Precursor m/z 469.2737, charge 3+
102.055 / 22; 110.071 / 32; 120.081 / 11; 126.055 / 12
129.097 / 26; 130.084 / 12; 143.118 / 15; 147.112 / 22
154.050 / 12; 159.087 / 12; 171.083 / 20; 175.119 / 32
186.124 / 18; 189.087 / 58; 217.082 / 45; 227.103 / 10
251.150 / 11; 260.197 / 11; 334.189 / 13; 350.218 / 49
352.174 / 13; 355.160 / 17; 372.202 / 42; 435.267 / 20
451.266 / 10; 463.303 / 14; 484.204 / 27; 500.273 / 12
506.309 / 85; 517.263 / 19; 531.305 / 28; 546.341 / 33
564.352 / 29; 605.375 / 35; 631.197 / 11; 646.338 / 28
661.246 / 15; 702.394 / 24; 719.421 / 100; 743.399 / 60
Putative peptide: LVHITVPEQELK, near certain
Source protein: Vitellogenin (EOD39_13742, A0A662YPA3)
Measured neutral mass: 1404.799 Da
Fragment annotation:
147.11: y1
260.20: y2
646.34: y5
743.40: y6
372.20: y6^2+
350.22: b3
463.30: b4
564.35: b5
130.08: y1-17
500.27: y4-17
546.34: b5-18
355.16: int PEQ
451.27: int VHIT
484.20: int PEQE
102.06: Imm-E
110.07: Imm-H

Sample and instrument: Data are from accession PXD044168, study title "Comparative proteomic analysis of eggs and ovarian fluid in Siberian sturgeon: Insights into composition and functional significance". The sample was taken from Acipenser baerii. Proteins were proteolysed with trypsin. Instrument used: Orbitrap Exploris 480.